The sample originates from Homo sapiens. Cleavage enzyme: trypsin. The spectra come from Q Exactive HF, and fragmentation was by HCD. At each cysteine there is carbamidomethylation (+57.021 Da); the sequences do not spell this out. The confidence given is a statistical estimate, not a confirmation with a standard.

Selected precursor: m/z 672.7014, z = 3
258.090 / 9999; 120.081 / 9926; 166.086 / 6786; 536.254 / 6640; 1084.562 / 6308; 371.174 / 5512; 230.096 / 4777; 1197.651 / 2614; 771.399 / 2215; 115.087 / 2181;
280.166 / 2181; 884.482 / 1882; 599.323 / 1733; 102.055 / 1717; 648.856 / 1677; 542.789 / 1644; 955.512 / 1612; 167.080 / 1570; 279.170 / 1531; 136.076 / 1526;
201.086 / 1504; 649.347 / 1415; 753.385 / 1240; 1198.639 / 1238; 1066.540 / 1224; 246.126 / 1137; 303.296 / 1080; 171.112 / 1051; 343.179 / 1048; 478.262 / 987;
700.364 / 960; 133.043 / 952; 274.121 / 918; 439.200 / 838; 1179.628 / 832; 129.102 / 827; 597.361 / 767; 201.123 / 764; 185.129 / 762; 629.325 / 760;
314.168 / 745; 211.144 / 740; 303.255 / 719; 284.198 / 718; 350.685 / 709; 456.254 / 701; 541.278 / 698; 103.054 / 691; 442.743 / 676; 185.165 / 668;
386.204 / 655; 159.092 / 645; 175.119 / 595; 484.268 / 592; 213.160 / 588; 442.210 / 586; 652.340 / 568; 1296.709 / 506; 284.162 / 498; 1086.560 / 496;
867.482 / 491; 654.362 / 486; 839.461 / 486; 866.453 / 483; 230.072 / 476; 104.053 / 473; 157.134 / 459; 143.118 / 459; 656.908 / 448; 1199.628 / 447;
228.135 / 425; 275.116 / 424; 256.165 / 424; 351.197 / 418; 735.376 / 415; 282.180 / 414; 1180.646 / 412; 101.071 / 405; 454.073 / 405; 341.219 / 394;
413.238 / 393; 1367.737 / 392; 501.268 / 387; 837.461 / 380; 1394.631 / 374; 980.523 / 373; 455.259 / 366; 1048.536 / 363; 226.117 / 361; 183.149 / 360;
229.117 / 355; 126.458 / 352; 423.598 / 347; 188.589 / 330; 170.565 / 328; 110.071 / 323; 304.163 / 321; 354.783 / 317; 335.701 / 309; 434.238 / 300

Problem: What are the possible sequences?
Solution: LGSGSVQAALAELVALPCLF
Est. probability: 0.99

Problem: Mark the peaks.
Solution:
166.086 → y(1)
279.170 → y(2)
439.200 → y(3)
536.254 → y(4)
171.112 → b(2)
501.268 → b(6)
629.325 → b(7)
700.364 → b(8)
771.399 → b(9)
884.482 → b(10)
955.512 → b(11)
1084.562 → b(12)
1197.651 → b(13)
1296.709 → b(14)
1367.737 → b(15)
753.385 → b(9)-H2O
1066.540 → b(12)-H2O
1179.628 → b(13)-H2O
143.118 → a(2)
157.134 → int. AL-CO
183.149 → int. LP-CO
185.129 → int. AL
185.165 → int. LV-CO
201.086 → int. AE
211.144 → int. LP
213.160 → int. LV
228.135 → int. VQ
230.096 → int. PC-CO
246.126 → int. CL-CO
256.165 → int. AAL
258.090 → int. PC
274.121 → int. CL
282.180 → int. ALP
284.198 → int. LVA
314.168 → int. LAE
371.174 → int. LPC
386.204 → int. SVQA
413.238 → int. AELV
442.210 → int. ALPC
101.071 → Imm-Q
102.055 → Imm-E
120.081 → Imm-F
133.043 → Imm-C(cam)

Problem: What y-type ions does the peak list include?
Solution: y1, y2, y3 and y4.

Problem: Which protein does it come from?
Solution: Neurocan core protein (NCAN, O14594), residues 42 to 61.

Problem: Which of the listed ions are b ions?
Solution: b2, b6, b7, b8, b9, b10, b11, b12, b13, b14 and b15.